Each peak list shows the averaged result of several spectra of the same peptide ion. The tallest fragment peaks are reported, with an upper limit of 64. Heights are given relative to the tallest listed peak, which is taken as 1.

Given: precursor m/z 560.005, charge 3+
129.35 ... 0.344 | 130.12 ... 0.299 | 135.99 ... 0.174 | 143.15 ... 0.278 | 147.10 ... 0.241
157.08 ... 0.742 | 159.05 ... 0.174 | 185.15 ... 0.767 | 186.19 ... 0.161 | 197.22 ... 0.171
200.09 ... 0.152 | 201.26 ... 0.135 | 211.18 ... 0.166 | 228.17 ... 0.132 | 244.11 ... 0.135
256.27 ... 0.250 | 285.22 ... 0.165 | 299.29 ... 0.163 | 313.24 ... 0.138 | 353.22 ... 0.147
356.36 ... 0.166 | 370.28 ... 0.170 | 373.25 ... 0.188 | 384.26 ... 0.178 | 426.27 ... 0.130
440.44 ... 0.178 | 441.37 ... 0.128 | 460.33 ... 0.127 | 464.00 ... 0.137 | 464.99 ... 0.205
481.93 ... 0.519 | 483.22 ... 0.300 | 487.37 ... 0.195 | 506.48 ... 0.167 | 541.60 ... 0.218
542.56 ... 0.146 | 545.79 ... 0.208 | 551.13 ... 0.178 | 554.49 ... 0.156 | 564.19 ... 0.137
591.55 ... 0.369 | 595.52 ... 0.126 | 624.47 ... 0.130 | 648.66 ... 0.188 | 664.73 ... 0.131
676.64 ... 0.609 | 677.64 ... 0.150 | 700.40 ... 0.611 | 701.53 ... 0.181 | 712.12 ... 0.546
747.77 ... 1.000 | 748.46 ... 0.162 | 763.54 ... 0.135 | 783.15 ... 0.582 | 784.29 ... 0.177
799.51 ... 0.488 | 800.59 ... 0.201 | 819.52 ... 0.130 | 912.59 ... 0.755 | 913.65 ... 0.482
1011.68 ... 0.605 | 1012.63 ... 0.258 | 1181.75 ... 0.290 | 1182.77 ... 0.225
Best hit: LAAAGLGLVLVGRNPEK (firm, 99%)
Mods: none
Chemical formula: C75H132N22O21
Explained intensity: 59%
Fragment assignments:
  147.10 y_1
  157.08 a_2
  185.15 b_2
  228.17 a_3
  256.27 b_3
  373.25 y_3
  384.26 b_5
  440.44 b_10(2+)
  487.37 y_4
  506.48 y_9(2+)
  591.55 y_11(2+)
  676.64 y_13(2+)
  700.40 y_6
  701.53 y_6 13C
  712.12 y_14(2+)
  747.77 y_15(2+)
  783.15 y_16(2+)
  799.51 y_7
  800.59 y_7 13C
  912.59 y_8
  913.65 y_8 13C
  1011.68 y_9
  1012.63 y_9 13C
  1181.75 y_11
  1182.77 y_11 13C

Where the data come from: Taxonomy: Zea mays. The data were collected using HCD fragmentation. Expect fragment mass errors of up to 0.5 m/z.